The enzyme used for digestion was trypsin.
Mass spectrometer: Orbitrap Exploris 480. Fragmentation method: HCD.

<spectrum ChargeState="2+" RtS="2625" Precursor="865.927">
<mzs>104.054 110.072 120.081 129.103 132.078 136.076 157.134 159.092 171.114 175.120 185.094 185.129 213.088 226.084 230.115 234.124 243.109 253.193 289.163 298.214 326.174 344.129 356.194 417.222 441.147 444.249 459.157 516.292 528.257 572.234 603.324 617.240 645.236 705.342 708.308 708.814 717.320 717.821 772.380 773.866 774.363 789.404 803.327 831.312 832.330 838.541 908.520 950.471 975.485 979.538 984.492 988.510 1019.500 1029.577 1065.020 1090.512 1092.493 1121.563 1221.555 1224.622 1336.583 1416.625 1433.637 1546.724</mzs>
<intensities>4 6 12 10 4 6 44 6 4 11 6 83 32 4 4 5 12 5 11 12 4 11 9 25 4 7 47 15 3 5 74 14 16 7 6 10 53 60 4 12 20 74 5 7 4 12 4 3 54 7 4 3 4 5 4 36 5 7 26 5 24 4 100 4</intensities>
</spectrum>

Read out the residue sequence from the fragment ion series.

From precursor m/z 865.927 and charge 2+, the neutral mass comes to 1729.839 Da.

Starting from water plus a proton (19.018), the y series reads from the C-terminus:
y1 175.120: +156.102 = R
y2 289.163: +114.043 = N
y3 417.222: +128.059 = Q
y4 516.292: +99.070 = V
y5 603.324: +87.032 = S
y6 789.404: +186.080 = W
y7 975.485: +186.081 = W
y8 1090.512: +115.027 = D
y9 1221.555: +131.043 = M
y10 1336.583: +115.028 = D
y11 1433.637: +97.054 = P
y12 1546.724: +113.087 = L/I
The gap from the last y ion to the whole peptide (MH+) is 184.12, which corresponds to a gap, perhaps A + L/I

b ladder from the N-terminus, baseline proton = 1.007:
b2 185.129: +184.122 = a gap, perhaps A + L/I
b3 298.214: +113.085 = L/I

Putting the steps together: [184.122 Da]LPDMDWWSVQNR. This is not a full sequence. L is written for L/I.

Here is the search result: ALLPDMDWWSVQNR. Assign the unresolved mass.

AL weighs 184.121, for the gap of 184.122.
The peptide's calculated mass is 1729.825 Da.

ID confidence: 99%
Fragment ions:
175.120 y1
289.163 y2
417.222 y3
516.292 y4
603.324 y5
789.404 y6
975.485 y7
1090.512 y8
1221.555 y9
1336.583 y10
1433.637 y11
717.320 y11++
1546.724 y12
773.866 y12++
185.129 b2
298.214 b3
772.380 y6-NH3
708.308 y11-H2O++
708.814 y11-NH3++
157.134 a2
185.094 PD-CO internal
213.088 PD internal
243.109 QN internal
326.174 LPD internal
344.129 PDM internal
459.157 PDMD internal
645.236 PDMDW internal
831.312 PDMDWW internal
104.054 immonium M
159.092 immonium W
717.821 y11++ M+1
774.363 y12++ M+1